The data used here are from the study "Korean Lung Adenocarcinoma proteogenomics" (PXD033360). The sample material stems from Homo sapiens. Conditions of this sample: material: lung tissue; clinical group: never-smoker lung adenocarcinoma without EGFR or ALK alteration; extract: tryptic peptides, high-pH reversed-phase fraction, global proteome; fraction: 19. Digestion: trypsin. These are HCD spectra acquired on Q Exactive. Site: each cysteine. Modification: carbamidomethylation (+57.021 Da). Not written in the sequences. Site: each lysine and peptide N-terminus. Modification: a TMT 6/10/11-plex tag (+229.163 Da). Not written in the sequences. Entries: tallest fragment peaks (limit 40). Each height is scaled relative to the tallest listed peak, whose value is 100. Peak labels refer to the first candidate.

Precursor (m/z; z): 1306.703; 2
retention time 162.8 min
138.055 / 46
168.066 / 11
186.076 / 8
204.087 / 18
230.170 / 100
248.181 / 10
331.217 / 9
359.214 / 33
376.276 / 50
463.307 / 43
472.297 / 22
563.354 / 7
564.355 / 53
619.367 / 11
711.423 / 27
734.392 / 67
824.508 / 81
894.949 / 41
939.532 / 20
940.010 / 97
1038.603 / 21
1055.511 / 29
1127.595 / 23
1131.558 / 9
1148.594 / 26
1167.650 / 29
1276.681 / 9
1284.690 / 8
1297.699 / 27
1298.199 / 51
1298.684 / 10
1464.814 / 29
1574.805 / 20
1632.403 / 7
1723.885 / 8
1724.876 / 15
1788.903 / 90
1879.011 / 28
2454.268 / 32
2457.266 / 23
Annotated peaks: 230.170 intact tag; 331.217 a(1); 359.214 b(1); 376.276 y(1); 463.307 y(2); 472.297 b(2); 564.355 y(3); 619.367 b(3); 711.423 y(4); 734.392 b(4); 824.508 y(5); 894.949 b(14)++; 939.532 y(6); 940.010 y(15)++; 1038.603 y(7); 1127.595 y(18)++; 1131.558 b(8)-NH3; 1148.594 b(8); 1167.650 y(8); 1297.699 precursor-H2O++; 1298.199 precursor-NH3++; 1464.814 y(11); 1574.805 b(12); 1788.903 b(14); 1879.011 y(15)
Sequence: EIFDSRGNPTVEVDLFTSK [99%]
Modified residues: only the fixed ones; Formula: C111[13C]8H188N26[15N]2O37; Monoisotopic mass: 2611.3899 Da; Intensity explained: 81%; Measured neutral mass: 2611.391 Da